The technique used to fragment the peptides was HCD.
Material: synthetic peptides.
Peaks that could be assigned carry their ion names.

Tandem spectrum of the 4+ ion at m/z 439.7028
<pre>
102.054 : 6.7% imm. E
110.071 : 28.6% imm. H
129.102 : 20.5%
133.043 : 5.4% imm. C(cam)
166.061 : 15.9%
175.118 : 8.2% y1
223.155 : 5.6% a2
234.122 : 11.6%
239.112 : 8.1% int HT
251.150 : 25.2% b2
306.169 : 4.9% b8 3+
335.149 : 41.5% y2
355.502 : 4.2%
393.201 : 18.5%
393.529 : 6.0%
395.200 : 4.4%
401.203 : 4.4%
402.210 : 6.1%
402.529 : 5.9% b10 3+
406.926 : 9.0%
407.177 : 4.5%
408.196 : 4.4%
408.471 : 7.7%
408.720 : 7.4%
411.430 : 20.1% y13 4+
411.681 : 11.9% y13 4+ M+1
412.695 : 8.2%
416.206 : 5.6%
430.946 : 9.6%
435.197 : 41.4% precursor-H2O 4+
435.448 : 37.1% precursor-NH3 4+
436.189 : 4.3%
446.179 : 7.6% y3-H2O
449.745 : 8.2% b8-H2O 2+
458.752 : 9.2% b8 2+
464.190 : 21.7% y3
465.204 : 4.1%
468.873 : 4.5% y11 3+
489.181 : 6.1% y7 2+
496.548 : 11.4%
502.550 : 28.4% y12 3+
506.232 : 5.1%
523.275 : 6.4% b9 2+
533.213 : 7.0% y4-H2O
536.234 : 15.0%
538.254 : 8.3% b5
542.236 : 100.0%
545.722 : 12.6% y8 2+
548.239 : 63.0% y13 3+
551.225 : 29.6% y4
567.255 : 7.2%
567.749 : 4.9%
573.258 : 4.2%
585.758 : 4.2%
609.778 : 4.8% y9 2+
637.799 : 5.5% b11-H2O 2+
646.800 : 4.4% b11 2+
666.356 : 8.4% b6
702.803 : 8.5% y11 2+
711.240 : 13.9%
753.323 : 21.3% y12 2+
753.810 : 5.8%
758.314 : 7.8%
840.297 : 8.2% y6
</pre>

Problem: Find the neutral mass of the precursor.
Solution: Computed: 1754.782 Da. Method: (m/z − 1.00728) × 4.

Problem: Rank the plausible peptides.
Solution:
  IHTGEKLHEC[Carbamidomethyl]SEC[Carbamidomethyl]R, probability 0.99